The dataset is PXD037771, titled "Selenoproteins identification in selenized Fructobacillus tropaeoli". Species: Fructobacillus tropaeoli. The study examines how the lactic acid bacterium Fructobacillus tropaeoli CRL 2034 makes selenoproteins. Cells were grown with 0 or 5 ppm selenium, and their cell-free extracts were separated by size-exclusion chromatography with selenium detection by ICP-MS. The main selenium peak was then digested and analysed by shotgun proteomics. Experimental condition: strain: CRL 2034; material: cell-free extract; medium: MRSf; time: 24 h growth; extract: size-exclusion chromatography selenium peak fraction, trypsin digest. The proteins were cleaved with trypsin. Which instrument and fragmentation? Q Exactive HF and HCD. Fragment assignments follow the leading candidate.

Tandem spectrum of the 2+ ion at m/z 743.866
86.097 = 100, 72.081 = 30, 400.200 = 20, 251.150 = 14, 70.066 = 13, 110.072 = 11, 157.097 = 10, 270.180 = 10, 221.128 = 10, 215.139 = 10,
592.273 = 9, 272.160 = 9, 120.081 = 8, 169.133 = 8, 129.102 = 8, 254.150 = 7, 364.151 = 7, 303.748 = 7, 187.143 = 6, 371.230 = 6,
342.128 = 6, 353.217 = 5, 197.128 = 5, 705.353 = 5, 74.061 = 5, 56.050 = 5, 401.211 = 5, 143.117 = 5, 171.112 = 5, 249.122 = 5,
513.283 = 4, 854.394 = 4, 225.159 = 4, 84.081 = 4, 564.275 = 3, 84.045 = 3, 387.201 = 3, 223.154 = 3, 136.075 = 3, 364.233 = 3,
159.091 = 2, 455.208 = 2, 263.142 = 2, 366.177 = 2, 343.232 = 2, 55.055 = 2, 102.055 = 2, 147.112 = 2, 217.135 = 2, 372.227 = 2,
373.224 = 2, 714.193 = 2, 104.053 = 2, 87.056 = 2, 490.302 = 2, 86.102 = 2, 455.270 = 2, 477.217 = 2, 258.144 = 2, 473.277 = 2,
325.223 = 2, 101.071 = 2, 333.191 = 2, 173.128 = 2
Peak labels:
70.07 immonium P
72.08 immonium V
74.06 immonium T
84.05 immonium E-H2O
86.10 immonium L/I
102.06 immonium E
104.05 immonium M
110.07 immonium H
120.08 immonium F
129.10 a2
143.12 internal GL-CO
157.10 b2
171.11 internal GL
187.14 internal LT-CO
197.13 internal LT-H2O
215.14 internal LT
221.13 internal TF-CO
223.15 internal IH-CO
249.12 internal TF
251.15 internal IH
254.15 internal GLT-H2O
263.14 y2
270.18 b3
272.16 internal GLT
342.13 internal DPE
343.23 a4
353.22 b4-H2O
364.15 internal TFD
364.23 internal IHI
366.18 internal DIH
371.23 b4
400.20 y3
513.28 y4
592.27 internal PEDIH
705.35 internal PEDIHI
854.39 y7
Match: VGLTFDPEDIHIM
Conf.: secure, 99%
Calculated monoisotopic mass: 1485.7174 Da
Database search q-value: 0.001
Measured neutral mass: 1485.717 Da